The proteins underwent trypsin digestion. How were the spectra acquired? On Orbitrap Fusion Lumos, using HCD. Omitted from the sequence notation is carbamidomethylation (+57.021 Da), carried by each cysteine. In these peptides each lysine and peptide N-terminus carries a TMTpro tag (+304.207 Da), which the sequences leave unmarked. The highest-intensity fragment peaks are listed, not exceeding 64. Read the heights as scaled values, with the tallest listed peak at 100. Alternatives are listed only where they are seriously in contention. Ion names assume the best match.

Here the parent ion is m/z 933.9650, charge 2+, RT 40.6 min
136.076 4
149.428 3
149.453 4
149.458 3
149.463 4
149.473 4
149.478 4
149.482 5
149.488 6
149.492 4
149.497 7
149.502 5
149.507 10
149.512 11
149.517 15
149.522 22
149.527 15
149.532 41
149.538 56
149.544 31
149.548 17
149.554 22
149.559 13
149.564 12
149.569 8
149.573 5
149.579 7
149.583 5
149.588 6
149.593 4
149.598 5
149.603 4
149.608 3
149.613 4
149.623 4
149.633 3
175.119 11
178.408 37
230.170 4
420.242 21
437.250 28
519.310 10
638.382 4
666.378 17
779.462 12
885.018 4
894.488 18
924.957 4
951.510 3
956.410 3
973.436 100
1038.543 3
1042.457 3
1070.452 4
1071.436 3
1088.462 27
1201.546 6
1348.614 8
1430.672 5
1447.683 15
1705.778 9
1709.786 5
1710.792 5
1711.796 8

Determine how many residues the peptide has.
It contains 13 residues.

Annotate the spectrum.
y1 +R	175.119
y3 +YV	437.250
y8	973.436
y9 +N[Deamidated]	1088.462
y10 +L	1201.546
y11 +F	1348.614
y12 +V	1447.683
b1 +D	420.242
b2 +V	519.310
b3 +F	666.378
b4 +L	779.462
b5 +N[Deamidated]	894.488
b6 +G	951.510
b7 +S	1038.543
b10 +YND	1430.672
y8-17	956.410
y9-18	1070.452
y9-17	1071.436
a3	638.382
prec-18^2+	924.957
imm(Y)	136.076

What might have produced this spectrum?
DVFLN[Deamidated]GSYNDYVR - 0.99

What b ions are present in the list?
b1, b2, b3, b4, b5, b6, b7 and b10.

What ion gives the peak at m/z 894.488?
Peak at m/z 894.488, assigned b5: the first 5 residues (DVFLN), charge 1+.

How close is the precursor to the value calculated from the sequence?
The calculated value is m/z 933.9633, and the resulting error is +1.8 ppm.